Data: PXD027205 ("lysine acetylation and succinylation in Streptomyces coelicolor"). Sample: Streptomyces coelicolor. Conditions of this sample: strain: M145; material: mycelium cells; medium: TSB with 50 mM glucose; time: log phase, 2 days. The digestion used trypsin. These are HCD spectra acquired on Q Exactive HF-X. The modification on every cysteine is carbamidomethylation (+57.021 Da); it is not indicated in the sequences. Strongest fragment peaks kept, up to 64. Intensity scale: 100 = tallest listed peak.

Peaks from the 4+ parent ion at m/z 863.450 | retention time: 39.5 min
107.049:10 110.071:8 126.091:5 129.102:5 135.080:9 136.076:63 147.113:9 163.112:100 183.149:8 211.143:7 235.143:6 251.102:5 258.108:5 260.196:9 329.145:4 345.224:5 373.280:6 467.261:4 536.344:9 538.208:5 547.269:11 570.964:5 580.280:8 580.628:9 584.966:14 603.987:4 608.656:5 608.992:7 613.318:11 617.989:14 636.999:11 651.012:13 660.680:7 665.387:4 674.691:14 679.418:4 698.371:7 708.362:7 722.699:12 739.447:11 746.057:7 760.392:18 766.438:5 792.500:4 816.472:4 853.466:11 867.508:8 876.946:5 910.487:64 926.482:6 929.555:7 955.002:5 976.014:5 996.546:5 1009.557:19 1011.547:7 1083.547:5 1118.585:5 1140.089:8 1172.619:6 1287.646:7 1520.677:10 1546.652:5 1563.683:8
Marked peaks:
- 147.113: y1 +K
- 260.196: y2 +I
- 373.280: y3 +I
- 536.344: y4 +Y
- 665.387: y5 +E
- 766.438: y6 +T
- 853.466: y7 +S
- 910.487: y8 +G
- 1009.557: y9 +V
- 1172.619: y10 +Y
- 1287.646: y11 +D
- 211.143: b2 +IP
- 792.500: b8
- 929.555: b9 +H
- 876.946: b15^2+
- 584.966: b15^3+
- 926.482: b16^2+ +V
- 617.989: b16^3+
- 976.014: b17^2+ +V
- 651.012: b17^3+
- 674.691: b18^3+ +A
- 698.371: b19^3+ +A
- 1140.089: b21^2+ +AD
- 760.392: b21^3+
- 129.102: y1-H2O
- 183.149: a2
- 258.108: int(AAD)
- 329.145: int(AAAD)
- 467.261: int(PGVNV)
- 110.071: imm H
- 136.076: imm Y
Peptide call: IPGVNVLVHPECK[Carbamyl]HEVVAAADYVGSTEYIIK
Match confidence: 80%
Precursor neutral mass: 3449.771 Da